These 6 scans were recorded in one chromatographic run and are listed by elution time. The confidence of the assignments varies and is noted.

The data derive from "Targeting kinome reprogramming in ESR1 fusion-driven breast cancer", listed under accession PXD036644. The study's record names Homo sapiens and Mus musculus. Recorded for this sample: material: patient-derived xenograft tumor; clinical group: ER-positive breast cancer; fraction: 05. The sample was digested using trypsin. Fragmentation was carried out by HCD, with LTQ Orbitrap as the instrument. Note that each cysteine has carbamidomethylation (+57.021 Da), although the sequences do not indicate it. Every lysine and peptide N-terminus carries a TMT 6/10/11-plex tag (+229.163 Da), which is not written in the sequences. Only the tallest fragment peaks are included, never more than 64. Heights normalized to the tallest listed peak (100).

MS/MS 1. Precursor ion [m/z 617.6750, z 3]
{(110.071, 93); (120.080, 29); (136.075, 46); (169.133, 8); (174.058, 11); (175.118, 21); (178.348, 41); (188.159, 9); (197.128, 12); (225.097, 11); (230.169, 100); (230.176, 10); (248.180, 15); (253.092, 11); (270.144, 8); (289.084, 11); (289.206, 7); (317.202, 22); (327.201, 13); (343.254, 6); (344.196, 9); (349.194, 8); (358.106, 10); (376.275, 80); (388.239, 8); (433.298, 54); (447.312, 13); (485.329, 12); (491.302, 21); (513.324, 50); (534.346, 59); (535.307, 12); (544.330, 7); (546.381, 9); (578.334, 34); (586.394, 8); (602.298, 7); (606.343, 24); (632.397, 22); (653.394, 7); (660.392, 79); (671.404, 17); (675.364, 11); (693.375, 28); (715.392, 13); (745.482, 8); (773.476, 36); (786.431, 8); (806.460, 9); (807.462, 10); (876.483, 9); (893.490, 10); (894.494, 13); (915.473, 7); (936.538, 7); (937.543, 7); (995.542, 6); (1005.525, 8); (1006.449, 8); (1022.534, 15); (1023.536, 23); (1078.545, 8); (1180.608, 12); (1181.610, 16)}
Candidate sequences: {"SPVFLYEDHTGK": "99%"}
Measured neutral mass: 1850.003 Da
Interpreted peaks: [(376.28, "y1"), (433.30, "y2"), (534.35, "y3"), (671.40, "y4"), (786.43, "y5"), (915.47, "y6"), (1078.55, "y7"), (317.20, "b1"), (513.32, "b3"), (660.39, "b4"), (773.48, "b5"), (936.54, "b6"), (1180.61, "b8"), (653.39, "y4-H2O"), (327.20, "y4-H2O²⁺"), (289.21, "a1"), (485.33, "a3"), (632.40, "a4"), (745.48, "a5"), (169.13, "PV-CO internal"), (197.13, "PV internal"), (225.10, "DH-CO internal"), (253.09, "DH internal"), (344.20, "PVF internal"), (110.07, "imm. H"), (120.08, "imm. F"), (136.08, "imm. Y"), (230.17, "cleaved tag"), (937.54, "b6 iso1"), (1181.61, "b8 iso1")]

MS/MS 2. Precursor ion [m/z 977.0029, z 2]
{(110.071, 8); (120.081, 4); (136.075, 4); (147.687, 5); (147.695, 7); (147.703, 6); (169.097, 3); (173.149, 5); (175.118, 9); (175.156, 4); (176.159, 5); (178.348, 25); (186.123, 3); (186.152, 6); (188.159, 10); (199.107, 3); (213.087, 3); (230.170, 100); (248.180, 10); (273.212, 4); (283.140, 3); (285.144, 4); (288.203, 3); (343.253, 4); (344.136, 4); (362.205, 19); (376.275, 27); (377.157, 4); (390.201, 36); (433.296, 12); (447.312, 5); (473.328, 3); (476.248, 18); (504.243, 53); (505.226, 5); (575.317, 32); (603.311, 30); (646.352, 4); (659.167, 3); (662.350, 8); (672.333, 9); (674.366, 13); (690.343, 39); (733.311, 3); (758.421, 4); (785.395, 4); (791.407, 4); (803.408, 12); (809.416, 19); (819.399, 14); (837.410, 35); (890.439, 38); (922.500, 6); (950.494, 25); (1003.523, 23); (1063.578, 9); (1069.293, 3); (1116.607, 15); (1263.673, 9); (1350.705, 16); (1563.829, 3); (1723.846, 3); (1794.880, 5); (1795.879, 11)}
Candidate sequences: {"CNVSFLLSED[Dehydrated]GSGK": "75%", "CNVSFLLSEDGS[Dehydrated]GK": "15%"}
Organism: Homo sapiens | Measured neutral mass: 1951.991 Da
Interpreted peaks (best match): [(376.28, "y1"), (433.30, "y2"), (674.37, "y5"), (803.41, "y6"), (890.44, "y7"), (1003.52, "y8"), (1116.61, "y9"), (1263.67, "y10"), (1350.71, "y11"), (1563.83, "y13"), (390.20, "b1"), (504.24, "b2"), (603.31, "b3"), (690.34, "b4"), (837.41, "b5"), (950.49, "b6"), (1063.58, "b7"), (785.40, "y6-H2O"), (672.33, "b4-H2O"), (819.40, "b5-H2O"), (362.21, "a1"), (476.25, "a2"), (575.32, "a3"), (662.35, "a4"), (809.42, "a5"), (922.50, "a6"), (120.08, "imm. F"), (230.17, "cleaved tag")]

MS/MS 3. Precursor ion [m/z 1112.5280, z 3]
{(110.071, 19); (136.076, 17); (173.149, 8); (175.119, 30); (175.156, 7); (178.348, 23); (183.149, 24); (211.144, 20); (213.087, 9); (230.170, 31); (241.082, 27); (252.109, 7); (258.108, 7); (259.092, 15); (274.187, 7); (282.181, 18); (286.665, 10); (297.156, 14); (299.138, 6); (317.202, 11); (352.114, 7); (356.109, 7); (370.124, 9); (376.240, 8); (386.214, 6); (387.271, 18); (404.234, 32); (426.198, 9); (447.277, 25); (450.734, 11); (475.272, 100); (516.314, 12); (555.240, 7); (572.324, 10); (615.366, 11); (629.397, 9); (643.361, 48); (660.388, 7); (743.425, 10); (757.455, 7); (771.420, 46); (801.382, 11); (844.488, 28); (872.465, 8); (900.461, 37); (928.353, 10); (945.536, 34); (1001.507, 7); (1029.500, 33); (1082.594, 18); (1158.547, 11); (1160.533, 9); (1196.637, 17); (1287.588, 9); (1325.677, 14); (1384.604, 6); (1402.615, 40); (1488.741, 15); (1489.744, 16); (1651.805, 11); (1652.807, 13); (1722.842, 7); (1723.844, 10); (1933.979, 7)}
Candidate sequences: {"SSAPAQEEEEDPLAYYENHTSQIEIVR selected as M+1": "45%"}
Measured neutral mass: 3334.562 Da (M+1 peak)
Interpreted peaks: [(175.12, "y1"), (274.19, "y2"), (387.27, "y3"), (516.31, "y4"), (629.40, "y5"), (757.46, "y6"), (844.49, "y7"), (945.54, "y8"), (1082.59, "y9"), (1196.64, "y10"), (1325.68, "y11"), (1488.74, "y12"), (1651.81, "y13"), (1722.84, "y14"), (317.20, "b1"), (404.23, "b2"), (475.27, "b3"), (572.32, "b4"), (643.36, "b5"), (771.42, "b6"), (900.46, "b7"), (1029.50, "b8"), (1158.55, "b9"), (1287.59, "b10"), (1402.62, "b11"), (1384.60, "b11-H2O"), (376.24, "a2"), (447.28, "a3"), (615.37, "a5"), (743.43, "a6"), (872.47, "a7"), (1001.51, "a8"), (183.15, "PL-CO internal"), (211.14, "PL internal"), (213.09, "DP internal"), (241.08, "EE-H2O internal"), (252.11, "NH internal"), (258.11, "QE internal"), (259.09, "EE internal"), (282.18, "PLA internal"), (297.16, "PAQ internal"), (426.20, "PAQE internal"), (555.24, "PAQEE internal"), (110.07, "imm. H"), (136.08, "imm. Y"), (230.17, "cleaved tag"), (1489.74, "y12 iso1"), (1652.81, "y13 iso1"), (1723.84, "y14 iso1")]

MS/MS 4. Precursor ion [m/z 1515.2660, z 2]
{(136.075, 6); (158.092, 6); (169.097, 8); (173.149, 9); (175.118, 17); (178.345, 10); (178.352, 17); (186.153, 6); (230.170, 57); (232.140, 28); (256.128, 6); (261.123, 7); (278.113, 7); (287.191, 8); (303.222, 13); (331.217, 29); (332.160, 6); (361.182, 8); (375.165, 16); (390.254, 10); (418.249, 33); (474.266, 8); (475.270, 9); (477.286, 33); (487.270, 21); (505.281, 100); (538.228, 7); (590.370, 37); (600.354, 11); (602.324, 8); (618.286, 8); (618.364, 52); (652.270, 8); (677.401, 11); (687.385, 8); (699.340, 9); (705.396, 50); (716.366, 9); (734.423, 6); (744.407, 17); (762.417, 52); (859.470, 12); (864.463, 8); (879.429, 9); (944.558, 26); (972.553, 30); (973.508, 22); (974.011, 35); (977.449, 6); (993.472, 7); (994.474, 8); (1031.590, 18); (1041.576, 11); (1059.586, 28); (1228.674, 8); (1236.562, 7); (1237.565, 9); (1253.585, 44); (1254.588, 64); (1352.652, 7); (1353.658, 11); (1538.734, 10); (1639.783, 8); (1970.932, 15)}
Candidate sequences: {"TSSISGPLSPAYTGQVPYNYNQLEGR selected as M+1": "75%", "TSSISGPLSPAYTGQ[Deamidated]VPYNYNQLEGR": "20%"}
Measured neutral mass: 3028.517 Da (M+1 peak)
Interpreted peaks (best match): [(175.12, "y1"), (232.14, "y2"), (361.18, "y3"), (474.27, "y4"), (602.32, "y5"), (716.37, "y6"), (879.43, "y7"), (993.47, "y8"), (1253.59, "y10"), (1352.65, "y11"), (331.22, "b1"), (418.25, "b2"), (505.28, "b3"), (618.36, "b4"), (705.40, "b5"), (762.42, "b6"), (859.47, "b7"), (972.55, "b8"), (1059.59, "b9"), (158.09, "y1-NH3"), (699.34, "y6-NH3"), (1236.56, "y10-NH3"), (487.27, "b3-H2O"), (600.35, "b4-H2O"), (687.39, "b5-H2O"), (744.41, "b6-H2O"), (1041.58, "b9-H2O"), (303.22, "a1"), (390.25, "a2"), (477.29, "a3"), (590.37, "a4"), (677.40, "a5"), (734.42, "a6"), (944.56, "a8"), (1031.59, "a9"), (169.10, "PA internal"), (256.13, "SPA internal"), (261.12, "PY internal"), (278.11, "YN internal"), (332.16, "PAY internal"), (375.17, "PYN internal"), (538.23, "PYNY internal"), (618.29, "PAYTGQ internal"), (652.27, "PYNYN internal"), (136.08, "imm. Y"), (230.17, "cleaved tag"), (994.47, "y8 iso1"), (1237.57, "y10-NH3 iso1"), (1254.59, "y10 iso1"), (1353.66, "y11 iso1")]

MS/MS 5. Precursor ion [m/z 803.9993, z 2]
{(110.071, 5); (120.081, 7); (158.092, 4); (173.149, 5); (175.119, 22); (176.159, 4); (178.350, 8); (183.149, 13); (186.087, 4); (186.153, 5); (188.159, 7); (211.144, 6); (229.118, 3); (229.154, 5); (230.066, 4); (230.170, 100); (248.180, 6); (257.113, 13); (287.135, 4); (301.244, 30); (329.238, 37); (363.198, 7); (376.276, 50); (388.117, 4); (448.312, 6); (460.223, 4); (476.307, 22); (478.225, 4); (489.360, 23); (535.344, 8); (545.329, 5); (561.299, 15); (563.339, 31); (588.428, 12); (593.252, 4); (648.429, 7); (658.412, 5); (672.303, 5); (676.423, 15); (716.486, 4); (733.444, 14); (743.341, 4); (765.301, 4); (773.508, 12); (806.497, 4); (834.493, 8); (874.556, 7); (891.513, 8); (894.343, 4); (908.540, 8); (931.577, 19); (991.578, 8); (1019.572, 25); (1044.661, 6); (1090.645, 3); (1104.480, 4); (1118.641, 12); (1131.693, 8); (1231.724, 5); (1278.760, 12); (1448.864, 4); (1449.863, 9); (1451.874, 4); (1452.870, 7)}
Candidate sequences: {"VFSLGTGQVIK": "99%"}
Measured neutral mass: 1605.984 Da
Interpreted peaks: [(376.28, "y1"), (489.36, "y2"), (588.43, "y3"), (716.49, "y4"), (773.51, "y5"), (874.56, "y6"), (931.58, "y7"), (1044.66, "y8"), (1131.69, "y9"), (1278.76, "y10"), (329.24, "b1"), (476.31, "b2"), (563.34, "b3"), (676.42, "b4"), (733.44, "b5"), (834.49, "b6"), (891.51, "b7"), (1019.57, "b8"), (1118.64, "b9"), (1231.72, "b10"), (545.33, "b3-H2O"), (658.41, "b4-H2O"), (301.24, "a1"), (448.31, "a2"), (535.34, "a3"), (648.43, "a4"), (806.50, "a6"), (991.58, "a8"), (1090.65, "a9"), (158.09, "GQ-CO internal"), (186.09, "GQ internal"), (287.14, "TGQ internal"), (120.08, "imm. F"), (230.17, "cleaved tag")]

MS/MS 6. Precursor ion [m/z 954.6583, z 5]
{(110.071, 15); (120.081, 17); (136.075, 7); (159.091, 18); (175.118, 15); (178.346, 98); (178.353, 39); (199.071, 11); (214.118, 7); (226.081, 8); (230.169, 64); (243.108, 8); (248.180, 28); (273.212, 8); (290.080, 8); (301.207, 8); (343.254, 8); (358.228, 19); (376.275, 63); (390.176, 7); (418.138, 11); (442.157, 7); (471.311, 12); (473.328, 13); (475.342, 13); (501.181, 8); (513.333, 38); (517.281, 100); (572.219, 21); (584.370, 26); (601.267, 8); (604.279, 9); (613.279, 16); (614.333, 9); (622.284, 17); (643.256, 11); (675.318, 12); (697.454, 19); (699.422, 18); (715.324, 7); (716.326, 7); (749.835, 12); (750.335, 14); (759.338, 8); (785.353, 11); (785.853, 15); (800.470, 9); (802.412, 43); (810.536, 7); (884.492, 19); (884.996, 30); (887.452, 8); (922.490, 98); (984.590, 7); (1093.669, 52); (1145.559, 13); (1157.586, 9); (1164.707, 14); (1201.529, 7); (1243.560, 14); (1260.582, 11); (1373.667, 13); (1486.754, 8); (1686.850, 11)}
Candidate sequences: {"ATDPSM[Oxidation]SEQDWSAIQNFCEQVNTDPNGPTHAPWLLAHK selected as M+2": "70%"}
Measured neutral mass: 4768.255 Da (M+2 peak)
Interpreted peaks: [(376.28, "y1"), (513.33, "y2"), (584.37, "y3"), (697.45, "y4"), (810.54, "y5"), (1093.67, "y7"), (1164.71, "y8"), (884.49, "y14²⁺"), (301.21, "b1"), (517.28, "b3"), (614.33, "b4"), (1243.56, "b10-CH4SO"), (273.21, "a1"), (390.18, "QNF internal"), (418.14, "CEQ internal"), (604.28, "PNGPTH internal"), (110.07, "imm. H"), (120.08, "imm. F"), (159.09, "imm. W"), (230.17, "cleaved tag"), (885.00, "y14²⁺ iso1")]